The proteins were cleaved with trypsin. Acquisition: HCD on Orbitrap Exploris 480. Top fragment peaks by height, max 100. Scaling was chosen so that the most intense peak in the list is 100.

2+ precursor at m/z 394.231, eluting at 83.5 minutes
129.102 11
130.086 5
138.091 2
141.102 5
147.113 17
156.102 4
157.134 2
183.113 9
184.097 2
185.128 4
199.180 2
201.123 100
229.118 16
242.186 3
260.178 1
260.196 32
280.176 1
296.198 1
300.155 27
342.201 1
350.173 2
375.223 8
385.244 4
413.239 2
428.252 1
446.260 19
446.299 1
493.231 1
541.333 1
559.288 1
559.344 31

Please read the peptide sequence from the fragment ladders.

The precursor m/z of 394.231 at charge 2+ translates to a neutral mass of 786.447 Da.

Stepping through the y ions from the C-terminus, beginning from water plus a proton (19.018):
y1 147.113: +128.095 = K
y2 260.196: +113.083 = L/I
y3 375.223: +115.027 = D
y4 446.260: +71.037 = A
y5 559.344: +113.084 = L/I
From the final y ion to the whole peptide (MH+): 228.11 = a gap, perhaps D + L/I, or E + V, or M + P

Reading from the N-terminal end, the b series starts at a proton (1.007):
b2 229.118: +228.111 = a gap, perhaps D + L/I, or E + V, or M + P
b3 342.201: +113.083 = L/I
b4 413.239: +71.038 = A
Last b ion to whole peptide (MH+, less water): 356.21 = a gap, left open

What the steps support is [228.111]LADLK; they leave the rest open. Mass does not tell L from I, so L stands for either.

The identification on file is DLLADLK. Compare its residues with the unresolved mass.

DL accounts for the 228.111 gap (calc. 228.111).
The whole peptide comes to 786.449 Da, against 786.447 measured.

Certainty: very strong, 98%
Labelled peaks:
129.102 y1-H2O
130.086 y1-NH3
147.113 y1
157.134 int LA-CO
185.128 int LA
201.123 a2
229.118 b2
242.186 y2-H2O
260.196 y2
280.176 y5 2+
300.155 int LAD
342.201 b3
375.223 y3
385.244 a4
413.239 b4
428.252 y4-H2O
446.260 y4
541.333 y5-H2O
559.344 y5